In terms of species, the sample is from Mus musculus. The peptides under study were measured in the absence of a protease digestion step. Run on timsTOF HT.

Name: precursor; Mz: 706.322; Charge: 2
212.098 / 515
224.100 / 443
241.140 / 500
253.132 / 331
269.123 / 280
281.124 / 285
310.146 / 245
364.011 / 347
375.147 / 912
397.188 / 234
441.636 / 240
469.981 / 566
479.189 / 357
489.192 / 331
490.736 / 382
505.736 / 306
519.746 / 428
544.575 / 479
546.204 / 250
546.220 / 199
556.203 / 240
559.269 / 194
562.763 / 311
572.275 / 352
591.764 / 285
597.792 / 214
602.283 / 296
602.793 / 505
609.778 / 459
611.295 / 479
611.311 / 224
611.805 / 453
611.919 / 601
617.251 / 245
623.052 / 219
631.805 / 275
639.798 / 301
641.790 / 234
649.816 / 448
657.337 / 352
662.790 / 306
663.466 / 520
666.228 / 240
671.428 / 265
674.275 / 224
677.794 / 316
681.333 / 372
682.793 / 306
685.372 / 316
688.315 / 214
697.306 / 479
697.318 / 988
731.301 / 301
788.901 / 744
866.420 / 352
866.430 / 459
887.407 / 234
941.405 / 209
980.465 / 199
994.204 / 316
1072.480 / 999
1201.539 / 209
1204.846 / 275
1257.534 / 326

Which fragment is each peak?
* 269.123 = b4+
* 375.147 = y4+
* 397.188 = b6+
* 489.192 = y6+
* 490.736 = b14++
* 546.220 = y7+
* 559.269 = b16-NH3++
* 591.764 = y16-H2O++
* 602.283 = b17-H2O++
* 611.295 = b17++
* 617.251 = y8+
* 639.798 = b18++
* 674.275 = y9+
* 681.333 = b9+
* 697.318 = parent-H2O++
* 731.301 = y10+
* 866.420 = b12+
* 887.407 = y11+
* 941.405 = y12-NH3+
* 980.465 = b14+
* 1072.480 = y14+
* 1257.534 = y17+

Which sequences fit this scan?
GPGGAGGARGGAGGGPSGD
Confidence: secure, 99%
Also possible: n/a

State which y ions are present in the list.
y4, y6, y7, y8, y9, y10, y11, y14 and y17.